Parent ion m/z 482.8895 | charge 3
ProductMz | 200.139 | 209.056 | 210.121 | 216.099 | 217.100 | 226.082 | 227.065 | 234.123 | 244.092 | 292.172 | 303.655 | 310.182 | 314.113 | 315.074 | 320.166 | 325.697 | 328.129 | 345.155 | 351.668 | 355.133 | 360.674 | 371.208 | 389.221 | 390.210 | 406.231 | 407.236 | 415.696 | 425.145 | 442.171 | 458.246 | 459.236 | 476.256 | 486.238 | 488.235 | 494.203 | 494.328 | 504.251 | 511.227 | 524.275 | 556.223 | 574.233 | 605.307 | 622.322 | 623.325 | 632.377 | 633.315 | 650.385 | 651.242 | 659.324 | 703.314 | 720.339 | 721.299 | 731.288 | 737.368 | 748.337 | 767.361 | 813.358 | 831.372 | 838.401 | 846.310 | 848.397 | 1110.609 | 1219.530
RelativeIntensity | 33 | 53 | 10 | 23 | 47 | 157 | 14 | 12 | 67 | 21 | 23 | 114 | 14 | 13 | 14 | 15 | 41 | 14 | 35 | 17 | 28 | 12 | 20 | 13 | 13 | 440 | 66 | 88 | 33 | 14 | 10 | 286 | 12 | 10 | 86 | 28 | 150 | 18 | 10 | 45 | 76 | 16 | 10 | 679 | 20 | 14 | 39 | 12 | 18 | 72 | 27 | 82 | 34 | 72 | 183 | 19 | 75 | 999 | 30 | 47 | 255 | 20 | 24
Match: NIDEHANEDVER(+6)
ID confidence: 80%
Interpreted peaks:
m/z 200.14: a(2)
m/z 210.12: b(2)-H2O
m/z 292.17: y(2)-H2O
m/z 310.18: y(2)
m/z 488.24: y(8)^2
m/z 524.28: y(4)
m/z 767.36: y(6)
m/z 838.40: y(7)
m/z 1219.53: y(10)

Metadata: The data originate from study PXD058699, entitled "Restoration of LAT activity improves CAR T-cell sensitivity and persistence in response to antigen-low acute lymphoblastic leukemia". Sample: Homo sapiens. Proteins were subjected to digestion with trypsin. What were the spectra measured on? Q Exactive HF-X. Fragment m/z values are singly charged equivalents where a charge could be assigned, and as recorded otherwise.